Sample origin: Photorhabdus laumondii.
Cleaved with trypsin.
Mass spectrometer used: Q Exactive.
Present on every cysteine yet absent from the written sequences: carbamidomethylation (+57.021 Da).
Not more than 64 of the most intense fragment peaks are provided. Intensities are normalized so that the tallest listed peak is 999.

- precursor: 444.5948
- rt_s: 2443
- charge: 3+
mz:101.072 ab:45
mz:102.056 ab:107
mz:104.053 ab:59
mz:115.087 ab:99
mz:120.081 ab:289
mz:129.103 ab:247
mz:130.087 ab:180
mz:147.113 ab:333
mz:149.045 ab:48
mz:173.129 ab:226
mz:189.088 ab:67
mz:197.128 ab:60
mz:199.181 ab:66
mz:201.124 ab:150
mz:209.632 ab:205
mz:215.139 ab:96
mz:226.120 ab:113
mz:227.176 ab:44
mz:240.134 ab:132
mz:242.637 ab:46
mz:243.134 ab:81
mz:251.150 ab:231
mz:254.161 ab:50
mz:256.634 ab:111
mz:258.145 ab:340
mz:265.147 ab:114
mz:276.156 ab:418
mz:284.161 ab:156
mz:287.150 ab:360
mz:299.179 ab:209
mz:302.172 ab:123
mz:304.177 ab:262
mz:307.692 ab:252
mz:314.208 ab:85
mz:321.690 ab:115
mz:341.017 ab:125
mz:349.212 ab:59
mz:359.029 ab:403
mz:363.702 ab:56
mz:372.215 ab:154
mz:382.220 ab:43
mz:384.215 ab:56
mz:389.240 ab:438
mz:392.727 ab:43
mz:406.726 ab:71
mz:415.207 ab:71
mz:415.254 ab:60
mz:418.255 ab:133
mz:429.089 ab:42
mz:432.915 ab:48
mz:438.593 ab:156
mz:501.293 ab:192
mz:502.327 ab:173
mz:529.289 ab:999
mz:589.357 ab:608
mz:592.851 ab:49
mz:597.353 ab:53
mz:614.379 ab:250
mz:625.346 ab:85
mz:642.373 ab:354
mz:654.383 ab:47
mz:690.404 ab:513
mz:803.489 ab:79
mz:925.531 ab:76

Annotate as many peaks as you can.
y1 147.113, y2 276.156, y3 389.240, y4 502.327, y5 589.357, y6 690.404, y7 803.489, y10^2+ 592.851, b2 304.177, b4 529.289, b4^2+ 265.147, b5 642.373, b5^2+ 321.690, b6^2+ 372.215, y1-18 129.103, y1-17 130.087, y2-18 258.145, b2-17 287.150, b4-17^2+ 256.634, b5-17 625.346, b6-17^2+ 363.702, b7-18^2+ 406.726, b8-18 925.531, a4 501.293, a5 614.379, p-18^3+ 438.593, int(SL-28) 173.129, int(TS) 189.088, int(LT-18) 197.128, int(LI-28) 199.181, int(SL) 201.124, int(LT) 215.139, int(PQ) 226.120, int(LI) 227.176, int(IE) 243.134, int(RP) 254.161, int(LTS-18) 284.161, int(LTS) 302.172, int(SLI) 314.208, int(RPQ) 382.220, int(LTSL) 415.254, imm. Q 101.072, imm. E 102.056, imm. F 120.081

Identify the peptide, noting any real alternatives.
1) FRPQLTSLIEK (confident, 99%)

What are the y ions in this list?
y1, y2, y3, y4, y5, y6, y7 and y10.